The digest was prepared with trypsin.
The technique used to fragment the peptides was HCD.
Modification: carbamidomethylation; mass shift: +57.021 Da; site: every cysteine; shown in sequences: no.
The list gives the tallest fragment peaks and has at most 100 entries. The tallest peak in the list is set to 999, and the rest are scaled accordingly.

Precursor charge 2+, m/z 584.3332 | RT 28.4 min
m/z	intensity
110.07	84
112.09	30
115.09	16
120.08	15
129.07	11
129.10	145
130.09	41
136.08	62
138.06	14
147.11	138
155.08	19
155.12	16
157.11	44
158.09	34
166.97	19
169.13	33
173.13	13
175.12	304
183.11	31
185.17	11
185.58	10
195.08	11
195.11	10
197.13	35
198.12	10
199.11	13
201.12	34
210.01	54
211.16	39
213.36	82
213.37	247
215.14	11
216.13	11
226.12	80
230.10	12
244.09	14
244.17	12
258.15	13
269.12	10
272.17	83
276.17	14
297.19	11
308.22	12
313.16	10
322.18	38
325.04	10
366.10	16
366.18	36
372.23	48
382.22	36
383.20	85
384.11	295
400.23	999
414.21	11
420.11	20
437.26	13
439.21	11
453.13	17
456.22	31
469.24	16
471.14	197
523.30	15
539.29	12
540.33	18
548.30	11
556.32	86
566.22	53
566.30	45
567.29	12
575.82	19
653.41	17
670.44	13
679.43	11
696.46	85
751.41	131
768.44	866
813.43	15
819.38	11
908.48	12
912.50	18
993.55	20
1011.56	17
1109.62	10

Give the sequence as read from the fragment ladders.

Precursor (2+) at m/z 584.3332: neutral mass 1166.652 Da.

y series | from C-terminus | start H2O + H+ (19.018):
y1 175.12: +156.10 = R
y3 400.23: +225.11 = a gap that could be P + Q
y? 813.43: +413.20 = a gap (residues unknown)
y? 912.50: +99.07 = V
y? 1011.56: +99.06 = V
From the last y ion up to MH+: 156.10 = R

b series read N-terminus first; origin at a proton (1.007):
b? 540.33: +539.32 = a gap (residues unknown)
b? 653.41: +113.08 = L/I
b? 768.44: +115.03 = D
b? 993.55: +225.11 = a gap that could be P + Q
Difference between MH+ less water and the last b ion: 156.10 = R

Across the two ladders, b 540.33 to the complement of y 813.43: 185.09 = a gap that could be A + N, or G + Q

These singly charged ions give only part of the sequence: RVV[185.09 Da]LD[225.11 Da]R. Any L could be I.

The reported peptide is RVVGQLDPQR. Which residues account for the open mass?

- GQ: calculated 185.080, observed 185.09
- PQ: calculated 225.111, observed 225.11
Its calculated mass is 1166.652 Da, and the precursor gives 1166.652.

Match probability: 99%
Marked peaks:
112.09  imm. R-NH3
157.11  y1-H2O
158.09  y1-NH3
175.12  y1
198.12  int(PQ-CO)
226.12  int(PQ)
382.22  y3-H2O
383.20  y3-NH3
400.23  y3
523.30  b5-NH3
540.33  b5
575.82  parent-NH3^2
653.41  b6
751.41  b7-NH3
768.44  b7
813.43  y7
912.50  y8
993.55  b9
1011.56  y9